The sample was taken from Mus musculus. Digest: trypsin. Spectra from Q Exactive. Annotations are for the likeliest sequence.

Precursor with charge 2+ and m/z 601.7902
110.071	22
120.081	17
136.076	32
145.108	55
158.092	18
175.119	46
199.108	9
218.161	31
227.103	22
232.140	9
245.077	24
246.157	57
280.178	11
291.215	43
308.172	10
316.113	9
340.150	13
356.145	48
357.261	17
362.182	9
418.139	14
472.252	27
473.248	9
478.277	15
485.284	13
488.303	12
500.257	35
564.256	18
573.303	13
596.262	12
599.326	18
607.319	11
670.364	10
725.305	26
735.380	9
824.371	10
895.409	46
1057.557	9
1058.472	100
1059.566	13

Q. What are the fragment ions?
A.
- 175.119: y1+ +R
- 232.140: y2+ +G
- 478.277: y4+ +VF
- 607.319: y5+ +E
- 735.380: y6+ +Q
- 895.409: y7+ +C[Carbamidomethyl]
- 308.172: b1+ +[iTRAQ4plex]-Y
- 596.262: b3+ +C[Carbamidomethyl]Q
- 725.305: b4+ +E
- 824.371: b5+ +V
- 158.092: y1-NH3+
- 362.182: y3-NH3+
- 280.178: a1+
- 418.139: internal C[Carbamidomethyl]QE
- 120.081: imm F
- 136.076: imm Y
- 145.108: cleaved tag

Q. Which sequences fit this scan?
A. [iTRAQ4plex]-YC[Carbamidomethyl]QEVFGR
Match confidence: 0.99